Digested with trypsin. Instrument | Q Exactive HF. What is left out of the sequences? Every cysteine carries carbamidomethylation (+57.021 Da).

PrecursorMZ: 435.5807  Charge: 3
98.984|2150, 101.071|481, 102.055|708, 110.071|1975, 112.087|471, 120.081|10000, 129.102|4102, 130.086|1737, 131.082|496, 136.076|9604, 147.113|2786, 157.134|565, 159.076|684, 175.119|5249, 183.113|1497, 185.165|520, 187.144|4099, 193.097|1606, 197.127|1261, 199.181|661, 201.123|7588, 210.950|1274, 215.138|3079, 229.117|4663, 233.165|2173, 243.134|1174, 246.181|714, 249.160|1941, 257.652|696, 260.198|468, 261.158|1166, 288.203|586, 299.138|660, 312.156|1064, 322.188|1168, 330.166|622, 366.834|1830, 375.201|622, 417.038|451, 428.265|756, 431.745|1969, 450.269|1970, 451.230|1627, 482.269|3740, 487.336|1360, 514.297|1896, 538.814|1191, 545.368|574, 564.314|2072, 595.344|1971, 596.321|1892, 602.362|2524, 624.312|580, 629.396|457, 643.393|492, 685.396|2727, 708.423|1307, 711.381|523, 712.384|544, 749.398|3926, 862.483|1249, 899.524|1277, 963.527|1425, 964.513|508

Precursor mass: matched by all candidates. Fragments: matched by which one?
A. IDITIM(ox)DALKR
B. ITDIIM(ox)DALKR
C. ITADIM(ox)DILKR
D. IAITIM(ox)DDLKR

IDITIM(ox)DALKR, option A. Matching b and y ions: 12 for A, 10 for B, 4 for C and 2 for D.

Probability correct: 99%
Peaks accounted for:
mz,ion
112.087,immonium R-NH3
175.119,y1
201.123,a2
229.117,b2
312.156,int. DIT-H2O
330.166,int. DIT
375.201,y6²⁺
431.745,y7²⁺
450.269,y8-CH4SO²⁺
482.269,y8²⁺
487.336,y4
538.814,y9²⁺
596.321,y10²⁺
602.362,y5
685.396,y6-CH4SO
749.398,y6
862.483,y7
963.527,y8